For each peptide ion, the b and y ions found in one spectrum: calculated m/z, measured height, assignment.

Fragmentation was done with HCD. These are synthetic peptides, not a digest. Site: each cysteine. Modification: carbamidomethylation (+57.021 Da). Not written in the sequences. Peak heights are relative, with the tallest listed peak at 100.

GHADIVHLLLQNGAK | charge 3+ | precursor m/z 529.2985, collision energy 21
365.685, 100% "b7(2+)"
422.227, 98% "b8(2+)"
195.088, 61% "b2"
478.769, 49% "b9(2+)"
696.404, 31% "y13(2+)"
593.304, 25% "b6"
535.311, 25% "b10(2+)"
275.171, 15% "y3"
743.441, 14% "y7"
599.341, 11% "b11(2+)"
266.125, 11% "b3"
630.357, 10% "y6"
730.363, 9% "b7"
381.152, 8% "b4"
856.525, 8% "y8"
147.113, 8% "y1"
497.296, 8% "y9(2+)"
494.236, 6% "b5"
660.885, 6% "y12(2+)"
517.273, 5% "y5"
603.372, 4% "y11(2+)"
684.873, 4% "b13(2+)"
428.766, 3% "y8(2+)"
218.150, 2% "y2"
720.391, 2% "b14(2+)"
843.447, 1% "b8"
956.531, 1% "b9"
1069.615, 1% "b10"

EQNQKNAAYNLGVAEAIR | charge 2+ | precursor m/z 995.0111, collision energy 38
1361.717, 100% "y13"
1247.674, 93% "y12"
175.119, 80% "y1"
1105.600, 71% "y10"
1176.637, 71% "y11"
359.240, 58% "y3"
715.410, 54% "y7"
942.537, 45% "y9"
258.108, 41% "b2"
559.320, 34% "y5"
828.494, 32% "y8"
1489.812, 31% "y14"
488.283, 17% "y4"
372.151, 14% "b3"
658.388, 11% "y6"
288.203, 11% "y2"
813.385, 6% "b7"
742.348, 6% "b6"
500.210, 5% "b4"
628.305, 4% "b5"
1617.871, 4% "y15"
1731.914, 3% "y16"

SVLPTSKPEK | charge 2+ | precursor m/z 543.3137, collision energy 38
786.436, 100% "y7"
187.108, 96% "b2"
373.208, 75% "y3"
393.721, 57% "y7(2+)"
689.383, 37% "y6"
147.113, 25% "y1"
588.335, 22% "y5"
899.520, 13% "y8"
501.303, 7% "y4"
300.192, 7% "b3"
450.263, 4% "y8(2+)"
276.155, 3% "y2"

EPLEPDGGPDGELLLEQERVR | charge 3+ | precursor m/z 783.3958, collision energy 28
940.479, 100% "y17(2+)"
834.439, 24% "y15(2+)"
671.378, 11% "y11(2+)"
777.418, 8% "y13(2+)"
1005.000, 7% "y18(2+)"
891.953, 7% "y16(2+)"
469.229, 6% "b4"
805.928, 5% "y14(2+)"
1061.542, 4% "y19(2+)"
340.187, 4% "b3"
175.119, 2% "y1"
227.103, 1% "b2"
430.288, 1% "y3"

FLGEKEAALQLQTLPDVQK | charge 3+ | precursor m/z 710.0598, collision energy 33
586.320, 100% "y5"
800.451, 43% "y7"
959.520, 28% "b9"
846.436, 28% "b8"
699.404, 25% "y6"
1087.578, 21% "b10"
147.113, 21% "y1"
928.510, 20% "y8"
261.160, 19% "b2"
1041.594, 18% "y9"
374.240, 16% "y3"
275.171, 10% "y2"
775.398, 9% "b7"
704.361, 9% "b6"
489.267, 8% "y4"
544.293, 6% "b10(2+)"
480.263, 6% "b9(2+)"
1200.662, 5% "b11"
318.181, 4% "b3"
293.663, 4% "y5(2+)"
575.319, 4% "b5"
447.224, 4% "b4"

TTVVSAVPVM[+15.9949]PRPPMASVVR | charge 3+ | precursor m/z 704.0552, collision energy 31
855.463, 100% "y16(2+)"
726.894, 67% "y13(2+)"
904.997, 53% "y17(2+)"
811.947, 33% "y15(2+)"
776.429, 33% "y14(2+)"
954.531, 20% "y18(2+)"
203.103, 16% "b2"
302.171, 13% "b3"
401.239, 6% "b4"
856.471, 5% "y8"
175.119, 5% "y1"
555.316, 4% "y10(2+)"

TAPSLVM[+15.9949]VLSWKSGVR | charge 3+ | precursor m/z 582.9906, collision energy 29
787.940, 100% "y14(2+)"
739.413, 61% "y13(2+)"
695.897, 34% "y12(2+)"
173.092, 33% "b2"
639.355, 28% "y11(2+)"
589.821, 25% "y10(2+)"
819.447, 21% "y7"
418.241, 15% "y4"
732.415, 10% "y6"
546.336, 10% "y5"
410.227, 10% "y7(2+)"
175.119, 10% "y1"
1031.600, 10% "y9"
932.531, 9% "y8"
1178.635, 8% "y10"
516.303, 7% "y9(2+)"
331.209, 5% "y3"
823.458, 4% "y15(2+)"
466.769, 4% "y8(2+)"
1277.703, 3% "y11"
737.392, 3% "b14(2+)"
366.711, 3% "y6(2+)"
665.365, 3% "b12(2+)"

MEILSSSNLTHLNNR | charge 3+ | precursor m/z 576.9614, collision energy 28
621.813, 100% "y11(2+)"
678.355, 87% "y12(2+)"
261.090, 86% "b2"
734.897, 60% "y13(2+)"
374.174, 26% "b3"
578.297, 25% "y10(2+)"
754.395, 23% "y6"
799.418, 20% "y14(2+)"
653.348, 19% "y5"
534.781, 11% "y9(2+)"
516.289, 10% "y4"
403.205, 9% "y3"
1242.619, 7% "y11"
867.480, 6% "y7"
981.522, 5% "y8"
1068.554, 4% "y9"
491.265, 4% "y8(2+)"
1155.587, 3% "y10"
327.178, 2% "y5(2+)"
175.119, 2% "y1"
487.258, 2% "b4"
289.162, 2% "y2"
661.323, 2% "b6"
434.243, 1% "y7(2+)"
377.701, 1% "y6(2+)"

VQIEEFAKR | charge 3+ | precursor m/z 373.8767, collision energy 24
446.748, 100% "y7(2+)"
650.362, 39% "y5"
779.405, 35% "y6"
521.319, 25% "y4"
228.134, 23% "b2"
390.206, 23% "y6(2+)"
510.777, 22% "y8(2+)"
374.251, 17% "y3"
175.119, 11% "y1"
325.685, 10% "y5(2+)"
303.214, 6% "y2"
261.163, 6% "y4(2+)"
892.489, 1% "y7"
341.218, 1% "b3"
187.629, 1% "y3(2+)"
470.261, 1% "b4"
599.304, 1% "b5"
152.111, 1% "y2(2+)"

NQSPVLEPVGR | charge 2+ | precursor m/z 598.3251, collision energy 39
866.509, 100% "y8"
428.262, 93% "y4"
243.109, 52% "b2"
953.541, 46% "y9"
670.388, 42% "y6"
557.304, 23% "y5"
769.457, 18% "y7"
175.119, 15% "y1"
330.141, 14% "b3"
232.140, 8% "y2"
433.758, 3% "y8(2+)"
331.209, 2% "y3"

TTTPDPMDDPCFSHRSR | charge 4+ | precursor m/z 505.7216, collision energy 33
523.751, 100% "y8(2+)"
638.778, 24% "y10(2+)"
752.825, 11% "y12(2+)"
581.265, 10% "y9(2+)"
475.225, 8% "y7(2+)"
349.503, 7% "y8(3+)"
704.298, 7% "y11(2+)"
516.230, 6% "b5"
502.219, 5% "y12(3+)"
613.283, 5% "b6"
203.103, 5% "b2"
395.209, 3% "y6(2+)"
262.151, 2% "y2"
175.119, 2% "y1"
640.277, 1% "y16(3+)"
744.323, 1% "b7"
810.338, 1% "y13(2+)"
304.150, 1% "b3"
642.343, 1% "y5"
321.675, 1% "y5(2+)"
278.159, 1% "y4(2+)"

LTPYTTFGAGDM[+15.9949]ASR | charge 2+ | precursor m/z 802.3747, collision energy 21
695.309, 100% "y13(2+)"
780.331, 10% "y8"
1389.610, 5% "y13"
927.399, 5% "y9"
745.833, 5% "y14(2+)"
1028.447, 5% "y10"
1129.494, 5% "y11"
652.272, 4% "y6"
215.139, 3% "b2"
824.419, 2% "b7"
723.309, 1% "y7"
576.303, 1% "b5"
952.477, 1% "b9"
475.255, 1% "b4"
262.151, 1% "y2"
1292.558, 1% "y12"
175.119, 1% "y1"